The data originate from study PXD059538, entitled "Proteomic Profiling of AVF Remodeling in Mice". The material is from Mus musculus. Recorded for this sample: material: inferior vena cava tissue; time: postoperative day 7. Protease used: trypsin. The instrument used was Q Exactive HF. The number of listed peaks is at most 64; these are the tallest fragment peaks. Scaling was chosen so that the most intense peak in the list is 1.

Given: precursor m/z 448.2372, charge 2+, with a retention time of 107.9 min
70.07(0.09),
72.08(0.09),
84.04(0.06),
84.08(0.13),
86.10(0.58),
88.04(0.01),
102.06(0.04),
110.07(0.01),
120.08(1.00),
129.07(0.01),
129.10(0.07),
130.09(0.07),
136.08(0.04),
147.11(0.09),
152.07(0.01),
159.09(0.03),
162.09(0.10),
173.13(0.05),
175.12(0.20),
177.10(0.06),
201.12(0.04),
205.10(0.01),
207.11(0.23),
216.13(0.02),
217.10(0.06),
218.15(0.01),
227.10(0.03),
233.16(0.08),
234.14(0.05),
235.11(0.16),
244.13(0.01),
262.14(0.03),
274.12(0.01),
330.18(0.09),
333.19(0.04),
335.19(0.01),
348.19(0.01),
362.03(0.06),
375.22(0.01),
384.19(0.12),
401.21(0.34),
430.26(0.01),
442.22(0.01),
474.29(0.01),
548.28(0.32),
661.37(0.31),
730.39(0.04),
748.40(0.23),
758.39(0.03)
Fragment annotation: y1 +R = 175.12; y3 +PE = 401.21; y4 +F = 548.28; y5 +L = 661.37; y6 +S = 748.40; b2 +FS = 235.11; b3 +L = 348.19; y3-NH3 = 384.19; y6-H2O = 730.39; b2-H2O = 217.10; b3-H2O = 330.18; a2 = 207.11; int. SL-CO = 173.13; int. SL = 201.12; int. PE = 227.10; immonium P = 70.07; immonium E-H2O = 84.04; immonium L/I = 86.10; immonium E = 102.06; immonium F = 120.08
Candidates: {"FSLFPER": 0.99}
Mods: none | Monoisotopic mass: 894.4600 Da | Mass error: -0.1 ppm | Intensity explained: 78% | Bond coverage: 5 of 6 | Measured neutral mass: 894.460 Da